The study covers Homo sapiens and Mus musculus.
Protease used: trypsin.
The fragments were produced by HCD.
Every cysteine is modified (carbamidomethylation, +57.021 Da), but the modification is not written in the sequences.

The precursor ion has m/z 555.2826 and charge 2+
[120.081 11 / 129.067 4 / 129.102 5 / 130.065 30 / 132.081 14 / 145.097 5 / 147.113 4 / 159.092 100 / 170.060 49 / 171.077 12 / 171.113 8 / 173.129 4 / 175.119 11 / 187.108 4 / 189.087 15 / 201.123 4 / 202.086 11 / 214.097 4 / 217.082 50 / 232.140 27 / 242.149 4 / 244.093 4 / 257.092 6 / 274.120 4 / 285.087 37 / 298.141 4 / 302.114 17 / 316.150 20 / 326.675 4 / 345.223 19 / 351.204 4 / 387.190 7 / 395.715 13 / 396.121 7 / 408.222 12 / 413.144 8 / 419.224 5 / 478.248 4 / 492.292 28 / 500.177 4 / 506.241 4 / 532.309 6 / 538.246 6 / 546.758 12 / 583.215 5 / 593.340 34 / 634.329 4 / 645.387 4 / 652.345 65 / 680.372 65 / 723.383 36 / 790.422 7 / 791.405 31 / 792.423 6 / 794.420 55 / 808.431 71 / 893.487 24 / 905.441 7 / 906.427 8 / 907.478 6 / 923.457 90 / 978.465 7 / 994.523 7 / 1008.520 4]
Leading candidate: TDVAAPFGGFK
Confidence: very high
Also possible: none found
Modifications: none
Molecular formula: C52H76N12O15
Error: -4.2 ppm
Matched intensity: 29%
Backbone bonds with an ion: 8 of 10
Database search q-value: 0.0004
Observed mass: 1108.551 Da
Fragment matches: {"imm. F": 120.081, "y1-H2O": 129.102, "y1": 147.113, "a2": 189.087, "b2": 217.082, "internal-VAA": 242.149, "b3-H2O": 298.141, "b3": 316.150, "y6 2+": 326.675, "y3": 351.204, "b4": 387.190, "y4": 408.222, "internal-PFGGF": 506.241, "y6": 652.345, "y7": 723.383, "y8": 794.420, "y9": 893.487, "y10": 1008.520}
Probably mixed in: WDQSTFIGR (2+), giving y1 175.119, y2 232.140, b2 302.114, y3 345.223, y4 492.292, y5 593.340, y6 680.372, y7 808.431, y8 923.457